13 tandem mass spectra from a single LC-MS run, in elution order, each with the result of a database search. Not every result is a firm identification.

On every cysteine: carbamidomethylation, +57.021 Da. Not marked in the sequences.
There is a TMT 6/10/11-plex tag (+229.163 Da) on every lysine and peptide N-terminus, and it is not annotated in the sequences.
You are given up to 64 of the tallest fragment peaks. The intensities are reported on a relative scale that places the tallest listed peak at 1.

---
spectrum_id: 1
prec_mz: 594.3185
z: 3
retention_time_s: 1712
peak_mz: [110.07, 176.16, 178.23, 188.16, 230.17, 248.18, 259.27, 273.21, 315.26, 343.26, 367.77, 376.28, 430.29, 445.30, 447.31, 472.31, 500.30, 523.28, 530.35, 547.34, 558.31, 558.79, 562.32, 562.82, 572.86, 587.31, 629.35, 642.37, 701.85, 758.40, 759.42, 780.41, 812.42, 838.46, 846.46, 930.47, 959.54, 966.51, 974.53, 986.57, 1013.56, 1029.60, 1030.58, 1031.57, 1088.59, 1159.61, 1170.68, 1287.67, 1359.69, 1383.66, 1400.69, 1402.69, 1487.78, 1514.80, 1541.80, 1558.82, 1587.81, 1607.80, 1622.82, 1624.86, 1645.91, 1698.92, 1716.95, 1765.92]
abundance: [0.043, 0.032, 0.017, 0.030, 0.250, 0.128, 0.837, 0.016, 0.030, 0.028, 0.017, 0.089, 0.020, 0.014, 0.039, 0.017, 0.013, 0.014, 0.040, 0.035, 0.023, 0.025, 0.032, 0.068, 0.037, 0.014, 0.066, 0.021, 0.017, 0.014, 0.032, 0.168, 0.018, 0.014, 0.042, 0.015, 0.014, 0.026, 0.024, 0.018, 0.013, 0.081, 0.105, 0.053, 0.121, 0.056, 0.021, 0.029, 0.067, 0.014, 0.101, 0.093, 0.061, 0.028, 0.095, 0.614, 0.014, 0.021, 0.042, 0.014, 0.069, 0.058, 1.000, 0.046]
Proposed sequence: not identified

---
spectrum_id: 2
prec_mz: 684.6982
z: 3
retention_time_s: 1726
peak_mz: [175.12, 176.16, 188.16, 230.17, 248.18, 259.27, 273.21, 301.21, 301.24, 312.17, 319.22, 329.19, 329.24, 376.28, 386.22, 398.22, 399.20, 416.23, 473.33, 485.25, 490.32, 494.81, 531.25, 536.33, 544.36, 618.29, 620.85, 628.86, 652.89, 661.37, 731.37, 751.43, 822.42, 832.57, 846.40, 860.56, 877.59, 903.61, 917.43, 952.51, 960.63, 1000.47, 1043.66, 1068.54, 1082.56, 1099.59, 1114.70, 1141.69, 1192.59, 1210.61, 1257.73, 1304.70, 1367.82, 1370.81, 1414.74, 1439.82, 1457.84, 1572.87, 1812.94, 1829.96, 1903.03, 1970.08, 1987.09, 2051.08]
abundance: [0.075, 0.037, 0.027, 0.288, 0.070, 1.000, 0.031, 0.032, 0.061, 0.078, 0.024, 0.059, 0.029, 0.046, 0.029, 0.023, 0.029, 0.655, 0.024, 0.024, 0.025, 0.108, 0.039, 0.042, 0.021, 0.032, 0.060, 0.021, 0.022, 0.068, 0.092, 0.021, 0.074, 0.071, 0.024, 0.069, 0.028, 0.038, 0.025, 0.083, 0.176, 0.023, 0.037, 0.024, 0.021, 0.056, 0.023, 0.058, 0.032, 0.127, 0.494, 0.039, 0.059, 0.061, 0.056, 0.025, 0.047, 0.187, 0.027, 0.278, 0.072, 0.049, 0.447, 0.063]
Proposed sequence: VKSSQM[+15.9949]ADLSN[+0.9840]SPGR [99%]
Precursor mass error: +0.2 ppm
Protein match: Probable cytosol aminopeptidase (pepA, O32106)
Assigned peaks: y1 = 175.12, intact tag = 230.17, a1 = 301.24, y3-NH3 = 312.17, y3 = 329.19, b1 = 329.24, y4-H2O = 398.22, y4-NH3 = 399.20, y4 = 416.23, b5++ = 494.81, y5 = 531.25, y6 = 618.29, b8++ = 661.37, y7 = 731.37, a4 = 832.57, y8 = 846.40, b4 = 860.56, y9 = 917.43, y10-CH4SO = 1000.47, b8-NH3 = 1304.70, b9-CH4SO = 1370.81, b10-CH4SO = 1457.84, b11-CH4SO = 1572.87

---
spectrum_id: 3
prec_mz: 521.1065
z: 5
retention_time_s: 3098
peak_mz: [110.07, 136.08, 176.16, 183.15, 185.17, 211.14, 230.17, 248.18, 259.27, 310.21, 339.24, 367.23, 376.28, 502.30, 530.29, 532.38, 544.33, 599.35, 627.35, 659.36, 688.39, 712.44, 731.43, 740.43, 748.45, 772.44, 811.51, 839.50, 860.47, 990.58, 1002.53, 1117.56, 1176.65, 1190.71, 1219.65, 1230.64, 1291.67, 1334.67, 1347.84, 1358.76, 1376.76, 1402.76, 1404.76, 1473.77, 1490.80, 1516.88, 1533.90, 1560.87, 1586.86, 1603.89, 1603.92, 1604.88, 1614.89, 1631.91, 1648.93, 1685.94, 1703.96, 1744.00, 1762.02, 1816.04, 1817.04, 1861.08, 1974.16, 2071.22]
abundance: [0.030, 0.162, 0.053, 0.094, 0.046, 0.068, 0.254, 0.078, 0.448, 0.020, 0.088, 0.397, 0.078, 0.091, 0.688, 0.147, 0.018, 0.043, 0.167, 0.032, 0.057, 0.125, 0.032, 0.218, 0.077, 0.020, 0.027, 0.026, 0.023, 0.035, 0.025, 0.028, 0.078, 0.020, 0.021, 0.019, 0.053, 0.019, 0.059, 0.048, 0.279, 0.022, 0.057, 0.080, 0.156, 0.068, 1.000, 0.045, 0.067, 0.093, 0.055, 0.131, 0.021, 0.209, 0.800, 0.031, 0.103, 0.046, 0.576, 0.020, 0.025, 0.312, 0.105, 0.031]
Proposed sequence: HYPLVIN[+0.9840]GEKIETDRK via the M+1 peak [90%]
Protein match: 1-pyrroline-5-carboxylate dehydrogenase (rocA, P39634)
Assigned peaks: immonium H = 110.07, immonium Y = 136.08, internal PL-CO = 183.15, internal PL = 211.14, intact tag = 230.17, internal PLV = 310.21, a1 = 339.24, b1 = 367.23, y1 = 376.28, a2 = 502.30, b2 = 530.29, y2 = 532.38, a3 = 599.35, b3 = 627.35, internal N[+0.9840]GEK = 659.36, a4 = 712.44, y4-NH3 = 731.43, b4 = 740.43, y4 = 748.45, a5 = 811.51, b5 = 839.50, y5-NH3 = 860.47, y6 = 990.58, y7 = 1347.84, y9-NH3 = 1516.88, y9 = 1533.90, y10-NH3 = 1631.91, y10 = 1648.93, y11-H2O = 1744.00, y11 = 1762.02, y12 = 1861.08, y13 = 1974.16, y14 = 2071.22

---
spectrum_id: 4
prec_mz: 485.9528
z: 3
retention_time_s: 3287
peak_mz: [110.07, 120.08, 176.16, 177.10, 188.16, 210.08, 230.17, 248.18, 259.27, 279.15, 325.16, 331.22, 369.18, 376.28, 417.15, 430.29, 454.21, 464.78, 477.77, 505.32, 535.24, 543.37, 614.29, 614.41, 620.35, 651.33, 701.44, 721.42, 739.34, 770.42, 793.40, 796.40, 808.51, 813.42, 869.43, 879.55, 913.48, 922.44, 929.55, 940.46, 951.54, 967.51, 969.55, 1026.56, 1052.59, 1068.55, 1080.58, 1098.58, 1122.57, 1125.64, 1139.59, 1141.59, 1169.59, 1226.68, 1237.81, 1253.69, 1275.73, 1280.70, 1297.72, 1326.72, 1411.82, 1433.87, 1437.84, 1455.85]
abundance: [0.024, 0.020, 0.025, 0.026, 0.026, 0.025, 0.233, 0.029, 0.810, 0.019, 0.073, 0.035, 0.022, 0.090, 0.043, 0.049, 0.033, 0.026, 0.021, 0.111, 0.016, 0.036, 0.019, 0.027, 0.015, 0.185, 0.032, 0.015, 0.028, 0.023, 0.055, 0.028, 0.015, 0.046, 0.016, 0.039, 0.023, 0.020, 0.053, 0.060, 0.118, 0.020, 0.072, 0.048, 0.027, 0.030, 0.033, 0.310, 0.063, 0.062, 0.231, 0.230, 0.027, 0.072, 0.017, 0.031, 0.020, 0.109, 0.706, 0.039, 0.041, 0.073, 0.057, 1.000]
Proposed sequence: TVIASLDEK and a sodium ion in place of a proton (+21.982 Da), position not fixed by the fragments [40%]
Assigned peaks: intact tag = 230.17, b1 = 331.22, y1 = 376.28, b2 = 430.29, y2 = 505.32, b3 = 543.37, b4 = 614.41, b5 = 701.44, y6 = 913.48, b7 = 951.54, y7 = 1026.56, a8 = 1052.59, b8 = 1080.58, y8 = 1125.64, prec = 1455.85

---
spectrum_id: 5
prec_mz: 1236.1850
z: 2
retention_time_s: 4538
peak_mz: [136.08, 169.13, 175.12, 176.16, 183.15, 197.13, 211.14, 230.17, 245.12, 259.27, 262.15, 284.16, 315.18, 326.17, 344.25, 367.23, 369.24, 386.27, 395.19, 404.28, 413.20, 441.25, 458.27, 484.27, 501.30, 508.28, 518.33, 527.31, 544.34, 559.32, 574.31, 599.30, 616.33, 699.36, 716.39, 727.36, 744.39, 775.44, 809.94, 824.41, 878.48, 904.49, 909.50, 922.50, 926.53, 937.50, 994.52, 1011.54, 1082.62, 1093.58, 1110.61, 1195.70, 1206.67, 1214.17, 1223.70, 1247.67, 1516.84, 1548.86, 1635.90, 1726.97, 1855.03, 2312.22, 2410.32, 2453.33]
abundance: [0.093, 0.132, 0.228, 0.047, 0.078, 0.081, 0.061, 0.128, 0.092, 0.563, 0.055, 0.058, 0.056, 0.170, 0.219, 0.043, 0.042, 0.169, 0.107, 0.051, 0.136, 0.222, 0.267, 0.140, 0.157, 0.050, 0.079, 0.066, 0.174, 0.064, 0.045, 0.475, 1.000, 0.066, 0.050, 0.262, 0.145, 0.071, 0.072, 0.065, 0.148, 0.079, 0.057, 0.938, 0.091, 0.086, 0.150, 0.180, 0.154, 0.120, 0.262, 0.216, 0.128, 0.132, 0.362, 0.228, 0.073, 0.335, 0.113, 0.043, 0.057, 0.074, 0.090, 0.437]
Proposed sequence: RDDQPIGVIPIDSIYTPVSR via the M+1 peak [99%]
Protein match: DNA-directed RNA polymerase subunit alpha (rpoA, P20429)
Assigned peaks: immonium Y = 136.08, internal PV-CO = 169.13, y1 = 175.12, internal PI-CO = 183.15, internal PV = 197.13, internal PI = 211.14, intact tag = 230.17, y2-NH3 = 245.12, y2 = 262.15, internal PVS = 284.16, internal PID = 326.17, internal PIGV = 367.23, b1 = 386.27, internal PIDS = 413.20, y4-NH3 = 441.25, y4 = 458.27, b2-NH3 = 484.27, b2 = 501.30, y5 = 559.32, b3-NH3 = 599.30, b3 = 616.33, a4 = 716.39, b4-NH3 = 727.36, b4 = 744.39, b13-NH3++ = 809.94, b5-NH3 = 824.41, y8-H2O = 904.49, y8 = 922.50, b6-NH3 = 937.50, b7-NH3 = 994.52, b7 = 1011.54, a8 = 1082.62, b8-NH3 = 1093.58, b8 = 1110.61, a9 = 1195.70, b9-NH3 = 1206.67, b9 = 1223.70, y11 = 1247.67, y14 = 1516.84, b12 = 1548.86, b13 = 1635.90, y16 = 1726.97, y17 = 1855.03

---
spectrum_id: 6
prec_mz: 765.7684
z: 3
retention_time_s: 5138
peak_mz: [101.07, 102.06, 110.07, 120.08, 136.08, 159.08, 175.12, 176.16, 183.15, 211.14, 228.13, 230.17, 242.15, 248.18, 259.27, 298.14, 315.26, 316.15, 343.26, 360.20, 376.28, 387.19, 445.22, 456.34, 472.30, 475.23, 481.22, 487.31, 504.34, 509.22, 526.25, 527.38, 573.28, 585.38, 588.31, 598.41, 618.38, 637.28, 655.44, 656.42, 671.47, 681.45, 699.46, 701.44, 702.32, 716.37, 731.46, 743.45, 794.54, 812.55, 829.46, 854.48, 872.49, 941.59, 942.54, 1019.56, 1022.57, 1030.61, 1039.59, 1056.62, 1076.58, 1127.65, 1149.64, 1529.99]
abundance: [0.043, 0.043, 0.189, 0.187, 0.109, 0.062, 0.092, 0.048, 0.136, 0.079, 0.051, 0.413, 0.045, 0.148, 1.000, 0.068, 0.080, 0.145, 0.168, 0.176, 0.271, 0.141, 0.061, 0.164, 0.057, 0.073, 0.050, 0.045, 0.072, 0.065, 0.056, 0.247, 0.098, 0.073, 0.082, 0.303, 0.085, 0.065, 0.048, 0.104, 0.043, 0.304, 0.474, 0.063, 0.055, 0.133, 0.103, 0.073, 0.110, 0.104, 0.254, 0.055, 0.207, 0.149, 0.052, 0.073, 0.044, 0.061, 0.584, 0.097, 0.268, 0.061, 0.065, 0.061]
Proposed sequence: IIAATIEN[+0.9840]AQPILQIDNAR via the M+1 peak [90%]
Protein match: Keratin, type I cytoskeletal 16 (KRT16, P08779)
Assigned peaks: immonium Q = 101.07, immonium E = 102.06, y1 = 175.12, internal PI-CO = 183.15, internal PI = 211.14, intact tag = 230.17, internal LQ = 242.15, a1 = 315.26, b1 = 343.26, y3 = 360.20, b2 = 456.34, y4 = 475.23, b3 = 527.38, y5 = 588.31, b4 = 598.41, a5 = 671.47, b5-H2O = 681.45, b5 = 699.46, y6 = 716.37, b6-H2O = 794.54, b6 = 812.55, y7 = 829.46, b7 = 941.59, y8 = 942.54, y9-NH3 = 1022.57, y9 = 1039.59, b8 = 1056.62, b9 = 1127.65, y10-H2O = 1149.64

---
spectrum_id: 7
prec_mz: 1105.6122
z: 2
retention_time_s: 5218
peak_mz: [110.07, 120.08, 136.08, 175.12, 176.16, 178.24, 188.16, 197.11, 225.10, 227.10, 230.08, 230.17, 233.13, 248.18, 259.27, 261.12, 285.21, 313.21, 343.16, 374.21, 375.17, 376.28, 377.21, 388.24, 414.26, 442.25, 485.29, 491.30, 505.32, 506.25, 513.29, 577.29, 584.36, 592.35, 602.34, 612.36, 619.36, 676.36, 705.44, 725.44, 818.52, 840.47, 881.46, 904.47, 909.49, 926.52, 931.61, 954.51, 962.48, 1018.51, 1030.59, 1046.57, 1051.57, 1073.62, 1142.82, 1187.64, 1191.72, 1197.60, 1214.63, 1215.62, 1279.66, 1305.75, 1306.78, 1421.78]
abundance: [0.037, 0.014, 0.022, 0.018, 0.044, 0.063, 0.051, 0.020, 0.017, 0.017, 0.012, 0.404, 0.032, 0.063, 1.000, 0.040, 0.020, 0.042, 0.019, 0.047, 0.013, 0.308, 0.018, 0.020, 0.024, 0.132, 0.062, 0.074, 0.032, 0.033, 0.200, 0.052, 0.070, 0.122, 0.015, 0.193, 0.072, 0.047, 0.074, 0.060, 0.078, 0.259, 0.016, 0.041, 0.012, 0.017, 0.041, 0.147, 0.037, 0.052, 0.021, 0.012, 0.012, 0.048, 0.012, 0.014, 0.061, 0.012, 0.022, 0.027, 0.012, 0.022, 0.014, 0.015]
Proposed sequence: M[+15.9949]EAVLDNPYILITDK via the M+1 peak [99%]
Assigned peaks: immonium Y = 136.08, intact tag = 230.17, internal LDN = 343.16, internal PYI = 374.21, internal NPY = 375.17, y1 = 376.28, b1 = 377.21, b2-CH4SO = 442.25, y2 = 491.30, b2 = 506.25, b3-CH4SO = 513.29, b3 = 577.29, y3 = 592.35, b4-CH4SO = 612.36, b4 = 676.36, y4 = 705.44, b5-CH4SO = 725.44, y5 = 818.52, b6-CH4SO = 840.47, b6 = 904.47, y6 = 931.61, b7-CH4SO = 954.51, b7 = 1018.51, b8-CH4SO = 1051.57, y8 = 1191.72, b9-CH4SO = 1214.63, y9 = 1305.75

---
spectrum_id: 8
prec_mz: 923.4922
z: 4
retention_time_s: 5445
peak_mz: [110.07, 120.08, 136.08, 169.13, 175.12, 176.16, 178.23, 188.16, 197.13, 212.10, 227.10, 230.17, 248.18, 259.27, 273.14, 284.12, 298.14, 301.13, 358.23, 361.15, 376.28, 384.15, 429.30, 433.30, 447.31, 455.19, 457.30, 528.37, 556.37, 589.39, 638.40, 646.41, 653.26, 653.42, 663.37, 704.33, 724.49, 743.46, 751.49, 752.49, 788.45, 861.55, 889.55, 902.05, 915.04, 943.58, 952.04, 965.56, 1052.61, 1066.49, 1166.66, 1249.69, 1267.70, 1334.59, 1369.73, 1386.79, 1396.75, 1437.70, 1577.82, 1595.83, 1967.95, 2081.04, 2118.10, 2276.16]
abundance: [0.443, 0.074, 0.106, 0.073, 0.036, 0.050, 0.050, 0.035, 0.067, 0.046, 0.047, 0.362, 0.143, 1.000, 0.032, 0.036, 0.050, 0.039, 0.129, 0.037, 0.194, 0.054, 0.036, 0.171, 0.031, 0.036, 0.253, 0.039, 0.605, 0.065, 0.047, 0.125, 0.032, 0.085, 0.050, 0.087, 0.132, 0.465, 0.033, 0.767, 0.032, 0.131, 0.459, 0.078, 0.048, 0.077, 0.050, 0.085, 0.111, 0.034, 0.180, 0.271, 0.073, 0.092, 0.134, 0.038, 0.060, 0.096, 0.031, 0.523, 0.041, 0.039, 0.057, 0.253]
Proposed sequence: QVVPVHYNTFPVIEQDPEAFADSLPGGVGK with a sodium ion in place of a proton (+21.982 Da); the site is not settled [90%]
Protein match: UPF0173 metal-dependent hydrolase YtkL (ytkL, Q795U4)
Assigned peaks: immonium H = 110.07, immonium F = 120.08, immonium Y = 136.08, internal VP-CO = 169.13, internal VP = 197.13, internal PGG = 212.10, internal PE = 227.10, intact tag = 230.17, internal HY-CO = 273.14, internal PEA = 298.14, internal HY = 301.13, b1 = 358.23, y1 = 376.28, a2 = 429.30, y2 = 433.30, b2 = 457.30, a3 = 528.37, b3 = 556.37, y4 = 589.39, y5 = 646.41, internal PEAFAD[+21.9819] = 653.26, b4 = 653.42, a5 = 724.49, y6 = 743.46, b5 = 752.49, a6 = 861.55, b6 = 889.55, y8 = 943.58, b7 = 1052.61, b8 = 1166.66, b9-H2O = 1249.69, b9 = 1267.70, y12 = 1369.73, b10-H2O = 1396.75, y14-H2O = 1577.82, y14 = 1595.83, y17 = 1967.95, y18 = 2081.04

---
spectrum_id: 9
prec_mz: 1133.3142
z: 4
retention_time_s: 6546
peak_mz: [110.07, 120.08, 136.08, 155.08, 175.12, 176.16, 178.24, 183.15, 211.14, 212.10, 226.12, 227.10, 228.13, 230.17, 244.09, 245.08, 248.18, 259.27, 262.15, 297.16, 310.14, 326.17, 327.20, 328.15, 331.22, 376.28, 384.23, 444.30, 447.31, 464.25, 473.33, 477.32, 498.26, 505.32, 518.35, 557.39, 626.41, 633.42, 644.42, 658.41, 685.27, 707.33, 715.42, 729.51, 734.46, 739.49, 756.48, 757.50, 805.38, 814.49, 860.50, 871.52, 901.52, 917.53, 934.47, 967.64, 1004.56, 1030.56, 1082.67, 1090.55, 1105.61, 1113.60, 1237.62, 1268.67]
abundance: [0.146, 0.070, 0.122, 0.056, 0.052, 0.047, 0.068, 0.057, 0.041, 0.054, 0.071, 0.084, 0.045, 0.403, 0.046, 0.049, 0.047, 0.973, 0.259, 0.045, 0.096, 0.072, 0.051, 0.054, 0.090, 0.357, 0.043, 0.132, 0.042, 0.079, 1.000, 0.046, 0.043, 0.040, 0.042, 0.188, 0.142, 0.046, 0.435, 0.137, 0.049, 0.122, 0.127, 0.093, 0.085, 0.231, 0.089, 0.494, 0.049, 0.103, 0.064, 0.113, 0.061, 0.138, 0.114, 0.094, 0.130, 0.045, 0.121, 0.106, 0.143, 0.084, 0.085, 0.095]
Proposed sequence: TILSLPLDEN[+0.9840]DEGN[+0.9840]PETAVTAENLAYM[+15.9949]IYTSGTTGQPK [25%] / TILSLPLDEN[+0.9840]DEGNPETAVTAEN[+0.9840]LAYM[+15.9949]IYTSGTTGQPK [20%] / TILSLPLDENDEGN[+0.9840]PETAVTAEN[+0.9840]LAYM[+15.9949]IYTSGTTGQPK [20%] / TILSLPLDEN[+0.9840]DEGNPETAVTAENLAYM[+15.9949]IYTSGTTGQPK via the M+1 peak [10%]
Assigned peaks, taking the likeliest candidate: immonium Y = 136.08, internal LP-CO = 183.15, internal LP = 211.14, internal QP = 226.12, internal PE = 227.10, internal NL = 228.13, intact tag = 230.17, internal EN = 244.09, internal DE = 245.08, internal PET-H2O = 310.14, internal PLD = 326.17, internal PET = 328.15, b1 = 331.22, y1 = 376.28, b2 = 444.30, y2 = 473.33, internal PETAV = 498.26, b3 = 557.39, b4-H2O = 626.41, b4 = 644.42, y4 = 658.41, internal PLDEN[+0.9840]D = 685.27, a5 = 729.51, b5-H2O = 739.49, b5 = 757.50, y6 = 860.50, y7 = 917.53, b7 = 967.64, y8 = 1004.56, b8 = 1082.67, y9 = 1105.61, y10 = 1268.67

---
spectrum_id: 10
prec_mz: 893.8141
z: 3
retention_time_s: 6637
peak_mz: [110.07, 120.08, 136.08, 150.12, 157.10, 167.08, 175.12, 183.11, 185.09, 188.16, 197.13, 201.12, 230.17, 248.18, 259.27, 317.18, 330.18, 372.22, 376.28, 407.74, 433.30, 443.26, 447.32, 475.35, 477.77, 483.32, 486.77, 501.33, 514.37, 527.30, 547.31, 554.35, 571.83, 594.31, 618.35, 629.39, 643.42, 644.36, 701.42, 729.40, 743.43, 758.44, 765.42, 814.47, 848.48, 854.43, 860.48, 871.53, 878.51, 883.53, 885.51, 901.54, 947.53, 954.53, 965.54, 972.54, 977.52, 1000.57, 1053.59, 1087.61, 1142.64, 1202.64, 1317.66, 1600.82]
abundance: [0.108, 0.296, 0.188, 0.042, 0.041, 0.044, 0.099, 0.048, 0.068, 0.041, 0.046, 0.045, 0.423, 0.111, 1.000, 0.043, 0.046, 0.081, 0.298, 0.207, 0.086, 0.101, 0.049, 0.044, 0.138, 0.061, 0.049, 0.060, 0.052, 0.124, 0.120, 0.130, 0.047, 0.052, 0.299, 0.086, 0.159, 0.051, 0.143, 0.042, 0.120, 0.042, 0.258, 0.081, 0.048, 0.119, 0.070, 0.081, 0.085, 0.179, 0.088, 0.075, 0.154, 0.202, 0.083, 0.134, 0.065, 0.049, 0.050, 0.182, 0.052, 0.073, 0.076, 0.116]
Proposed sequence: M[+15.9949]AVAFISIPSVDDSELDELIIR via the M+1 peak [99%]
Protein match: Type II restriction enzyme BsuMI component YdiR (ydiR, O35025)
Assigned peaks: immonium F = 120.08, y1 = 175.12, intact tag = 230.17, b3-CH4SO = 483.32, y4 = 514.37, b3 = 547.31, b4-CH4SO = 554.35, b4 = 618.35, y5 = 643.42, b5-CH4SO = 701.42, y6 = 758.44, b5 = 765.42, y7 = 871.53, b6 = 878.51, b7-CH4SO = 901.54, b7-H2O = 947.53, b7 = 965.54, y8 = 1000.57, y9 = 1087.61, y10 = 1202.64, y11 = 1317.66, y14 = 1600.82

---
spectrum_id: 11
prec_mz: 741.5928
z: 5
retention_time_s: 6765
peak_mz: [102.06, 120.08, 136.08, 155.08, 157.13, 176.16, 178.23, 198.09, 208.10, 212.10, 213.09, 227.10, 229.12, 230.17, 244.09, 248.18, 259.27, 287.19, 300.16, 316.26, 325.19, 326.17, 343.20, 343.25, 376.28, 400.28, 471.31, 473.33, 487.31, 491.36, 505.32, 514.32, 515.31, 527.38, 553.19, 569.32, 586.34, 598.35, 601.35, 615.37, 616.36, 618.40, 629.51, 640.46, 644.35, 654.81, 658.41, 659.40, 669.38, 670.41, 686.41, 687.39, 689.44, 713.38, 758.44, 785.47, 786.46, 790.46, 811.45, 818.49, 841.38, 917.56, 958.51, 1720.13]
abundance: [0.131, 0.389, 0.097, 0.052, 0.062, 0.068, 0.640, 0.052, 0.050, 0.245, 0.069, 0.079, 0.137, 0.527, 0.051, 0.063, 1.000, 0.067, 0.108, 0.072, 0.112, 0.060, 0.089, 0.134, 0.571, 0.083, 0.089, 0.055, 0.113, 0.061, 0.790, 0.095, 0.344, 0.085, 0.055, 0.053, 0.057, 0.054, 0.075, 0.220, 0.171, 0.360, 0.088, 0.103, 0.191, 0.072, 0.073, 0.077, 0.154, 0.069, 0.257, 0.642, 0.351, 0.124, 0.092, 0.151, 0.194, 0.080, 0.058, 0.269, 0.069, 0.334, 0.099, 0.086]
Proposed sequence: GLN[+0.9840]TAVGDEGGFAPNLGSNEEALQTIVEAIEK via the M+1 peak [85%] / GLNTAVGDEGGFAPNLGSNEEALQTIVEAIEK via the M+2 peak [5%]
The 1 Da shift has two readings: isotope or deamidation.
Protein match: Enolase (eno, P37869)
Assigned peaks, taking the likeliest candidate: immonium E = 102.06, immonium F = 120.08, internal PN = 212.10, internal LN[+0.9840] = 229.12, intact tag = 230.17, internal NE = 244.09, b1 = 287.19, internal VEA = 300.16, internal PNL = 325.19, internal LQT = 343.20, y1 = 376.28, b2 = 400.28, a3 = 487.31, y2 = 505.32, b3 = 515.31, b4-H2O = 598.35, b4 = 616.36, y3 = 618.40, a5 = 659.40, b5-H2O = 669.38, b5 = 687.39, y4 = 689.44, b6 = 786.46, y5 = 818.49, y6 = 917.56, b8 = 958.51

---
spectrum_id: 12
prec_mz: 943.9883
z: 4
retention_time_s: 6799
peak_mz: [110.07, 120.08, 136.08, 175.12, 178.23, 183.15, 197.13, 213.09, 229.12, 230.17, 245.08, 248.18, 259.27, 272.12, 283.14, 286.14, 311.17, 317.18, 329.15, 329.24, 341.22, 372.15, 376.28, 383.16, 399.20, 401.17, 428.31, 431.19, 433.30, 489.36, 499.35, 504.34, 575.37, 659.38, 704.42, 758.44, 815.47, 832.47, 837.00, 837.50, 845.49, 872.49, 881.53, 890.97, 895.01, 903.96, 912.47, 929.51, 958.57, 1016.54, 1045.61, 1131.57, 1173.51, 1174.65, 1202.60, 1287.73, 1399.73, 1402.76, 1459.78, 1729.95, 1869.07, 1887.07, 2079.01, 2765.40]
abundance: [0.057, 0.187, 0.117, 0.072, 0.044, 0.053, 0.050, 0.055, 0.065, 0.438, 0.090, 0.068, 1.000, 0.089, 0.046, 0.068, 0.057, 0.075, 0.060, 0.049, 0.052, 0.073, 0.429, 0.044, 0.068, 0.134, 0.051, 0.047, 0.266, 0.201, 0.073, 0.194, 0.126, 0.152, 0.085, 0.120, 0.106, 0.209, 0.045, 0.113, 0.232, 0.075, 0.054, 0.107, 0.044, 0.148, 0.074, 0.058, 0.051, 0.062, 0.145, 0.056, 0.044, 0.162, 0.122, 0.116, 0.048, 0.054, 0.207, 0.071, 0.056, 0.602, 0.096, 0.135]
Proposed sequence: VVACVGGGSN[+0.9840]AIGM[+15.9949]FQAFLDEDVELIGAEAAGK via the M+2 peak [85%]
Protein match: Tryptophan synthase beta chain (trpB, A3F3G5)
Assigned peaks: immonium F = 120.08, intact tag = 230.17, internal AEA = 272.12, internal GAEA = 329.15, b1 = 329.24, y1 = 376.28, b2 = 428.31, y2 = 433.30, b3 = 499.35, y3 = 504.34, y4 = 575.37, b4 = 659.38, y5 = 704.42, b5 = 758.44, b6 = 815.47, y7 = 832.47, b7 = 872.49, b8 = 929.51, b9 = 1016.54, b10 = 1131.57, b11 = 1202.60

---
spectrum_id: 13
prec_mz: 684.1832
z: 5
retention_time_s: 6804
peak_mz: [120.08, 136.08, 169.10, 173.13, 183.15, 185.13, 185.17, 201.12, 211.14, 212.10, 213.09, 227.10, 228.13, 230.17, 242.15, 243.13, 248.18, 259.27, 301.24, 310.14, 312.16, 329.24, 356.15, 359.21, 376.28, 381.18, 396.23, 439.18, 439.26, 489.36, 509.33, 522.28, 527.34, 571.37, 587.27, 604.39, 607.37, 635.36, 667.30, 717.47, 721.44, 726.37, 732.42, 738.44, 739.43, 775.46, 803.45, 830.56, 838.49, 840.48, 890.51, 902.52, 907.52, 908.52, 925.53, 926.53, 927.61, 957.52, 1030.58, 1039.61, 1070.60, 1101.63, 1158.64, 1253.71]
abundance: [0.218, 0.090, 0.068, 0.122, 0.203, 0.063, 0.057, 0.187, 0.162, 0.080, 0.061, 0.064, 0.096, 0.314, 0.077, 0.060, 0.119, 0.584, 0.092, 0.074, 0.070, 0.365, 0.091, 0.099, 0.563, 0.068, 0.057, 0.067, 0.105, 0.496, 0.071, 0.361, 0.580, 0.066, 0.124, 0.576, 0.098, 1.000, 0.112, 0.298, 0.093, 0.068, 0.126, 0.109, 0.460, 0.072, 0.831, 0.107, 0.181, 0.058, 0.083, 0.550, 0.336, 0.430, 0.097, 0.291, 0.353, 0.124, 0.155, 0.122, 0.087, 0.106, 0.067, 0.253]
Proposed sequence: EYIPAVQAGLEDALEN[+0.9840]GVLAGFPLIDIK via the M+2 peak [85%]
Protein match: Elongation factor G (fusA, P80868)
Assigned peaks: immonium F = 120.08, immonium Y = 136.08, internal PA = 169.10, internal IP-CO = 183.15, internal AL = 185.13, internal IP = 211.14, internal VQ = 228.13, intact tag = 230.17, internal AGL = 242.15, internal LE = 243.13, b1 = 359.21, y1 = 376.28, internal PAVQ = 396.23, internal PLID = 439.26, y2 = 489.36, b2 = 522.28, y3 = 604.39, a3 = 607.37, b3 = 635.36, y4 = 717.47, b4 = 732.42, a5 = 775.46, b5 = 803.45, y5 = 830.56, b6 = 902.52, y6 = 927.61, b7 = 1030.58, b9 = 1158.64, b10-H2O = 1253.71

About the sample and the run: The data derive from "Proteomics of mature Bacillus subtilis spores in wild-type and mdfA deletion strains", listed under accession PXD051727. Sample species: Bacillus subtilis PY79. The sample: strain: PY79; material: mature spores; extract: high pH reversed-phase peptide fraction; fraction: 4. The protease here was trypsin. The instrument used was Orbitrap Fusion.